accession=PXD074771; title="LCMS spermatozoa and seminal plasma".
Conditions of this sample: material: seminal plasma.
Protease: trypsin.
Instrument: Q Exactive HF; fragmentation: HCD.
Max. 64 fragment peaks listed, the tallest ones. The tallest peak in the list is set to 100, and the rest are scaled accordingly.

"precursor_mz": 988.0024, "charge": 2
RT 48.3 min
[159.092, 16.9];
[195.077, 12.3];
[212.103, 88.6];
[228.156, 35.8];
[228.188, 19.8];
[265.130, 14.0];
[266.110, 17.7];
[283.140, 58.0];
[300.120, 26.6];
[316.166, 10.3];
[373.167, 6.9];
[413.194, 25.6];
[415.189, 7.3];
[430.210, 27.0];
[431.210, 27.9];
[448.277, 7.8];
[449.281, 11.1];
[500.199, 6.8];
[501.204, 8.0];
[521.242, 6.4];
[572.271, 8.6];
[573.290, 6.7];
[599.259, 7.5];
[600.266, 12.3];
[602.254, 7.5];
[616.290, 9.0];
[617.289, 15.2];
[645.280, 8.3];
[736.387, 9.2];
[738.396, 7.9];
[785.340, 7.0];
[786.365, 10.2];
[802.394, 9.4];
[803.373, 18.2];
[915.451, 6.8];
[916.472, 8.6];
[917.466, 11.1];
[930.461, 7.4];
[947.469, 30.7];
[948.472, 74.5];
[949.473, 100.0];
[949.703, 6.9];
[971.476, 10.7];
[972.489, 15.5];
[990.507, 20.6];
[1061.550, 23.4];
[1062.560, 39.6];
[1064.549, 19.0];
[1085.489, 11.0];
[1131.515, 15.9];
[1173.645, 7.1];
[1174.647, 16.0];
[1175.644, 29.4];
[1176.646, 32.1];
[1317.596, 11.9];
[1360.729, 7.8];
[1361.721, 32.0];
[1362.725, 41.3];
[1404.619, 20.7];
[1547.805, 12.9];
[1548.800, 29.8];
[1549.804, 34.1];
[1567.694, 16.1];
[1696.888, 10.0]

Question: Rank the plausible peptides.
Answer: NPAFWWLIPDTADTTVK - 99%

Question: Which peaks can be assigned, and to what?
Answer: imm. W (159.092) | b2-NH3 (195.077) | b2 (212.103) | b3-H2O (265.130) | b3 (283.140) | internal PAF (316.166) | b4 (430.210) | y4 (448.277) | internal PDTAD (500.199) | b5-NH3 (599.259) | b5 (616.290) | b6-NH3 (785.340) | b7 (915.451) | y9 (947.469) | y11 (1173.645)

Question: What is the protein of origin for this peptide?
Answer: Deoxyribonuclease-1 (DNASE1, Q4AEE3), residues 211 to 227.

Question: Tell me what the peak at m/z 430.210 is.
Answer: The peak at m/z 430.210 is b4: the first 4 residues (NPAF), charge 1+.